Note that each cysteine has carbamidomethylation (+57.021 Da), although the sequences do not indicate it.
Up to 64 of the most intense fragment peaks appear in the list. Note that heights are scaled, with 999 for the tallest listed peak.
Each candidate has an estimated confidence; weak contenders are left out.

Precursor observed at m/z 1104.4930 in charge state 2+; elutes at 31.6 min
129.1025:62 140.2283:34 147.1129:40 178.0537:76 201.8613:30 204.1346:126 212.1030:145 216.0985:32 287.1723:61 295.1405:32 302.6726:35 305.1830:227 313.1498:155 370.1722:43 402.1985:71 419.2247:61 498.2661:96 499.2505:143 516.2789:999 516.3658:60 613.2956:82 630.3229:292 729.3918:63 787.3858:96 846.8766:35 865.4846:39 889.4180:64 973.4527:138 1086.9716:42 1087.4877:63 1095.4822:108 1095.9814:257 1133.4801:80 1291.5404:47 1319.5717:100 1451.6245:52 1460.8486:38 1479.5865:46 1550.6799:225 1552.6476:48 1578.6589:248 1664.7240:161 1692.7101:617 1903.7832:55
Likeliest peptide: MSLNGQRGECWCVNPNTGK
Assignment confidence: 0.99
Modified residues: only the fixed ones | Molecular formula: C89H142N30O30S3 | Theoretical neutral mass: 2206.9670 Da | Mass error: +2.0 ppm | Matched intensity: 82% | Bond coverage: 11 of 18 | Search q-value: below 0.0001 | Protein's organism: Homo sapiens | Precursor neutral mass: 2206.971 Da | Residues whose order the peaks leave open: M1-R7, G8-E9
Identified fragments:
y1-H2O: 129.1025
y1: 147.1129
y2: 204.1346
NP internal: 212.1030
NT internal: 216.0985
y3-H2O: 287.1723
PNT-H2O internal: 295.1405
y3: 305.1830
PNT internal: 313.1498
PNTG internal: 370.1722
y4-NH3: 402.1985
y4: 419.2247
y5-H2O: 498.2661
y5-NH3: 499.2505
y5: 516.2789
y6-NH3: 613.2956
y6: 630.3229
y7: 729.3918
b7: 787.3858
y8: 889.4180
b9: 973.4527
p-H2O(2+): 1095.4822
p-NH3(2+): 1095.9814
b10: 1133.4801
b11: 1319.5717
b12: 1479.5865
b13: 1578.6589
b14: 1692.7101
b16: 1903.7832

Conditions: The sample material stems from Homo sapiens. Recorded for this sample: material: conditioned medium; extract: GFP-trap immunoprecipitation after DTBP cross-linking. Proteins were proteolysed with trypsin. The measurements used Q Exactive HF as the mass spectrometer and HCD for fragmentation.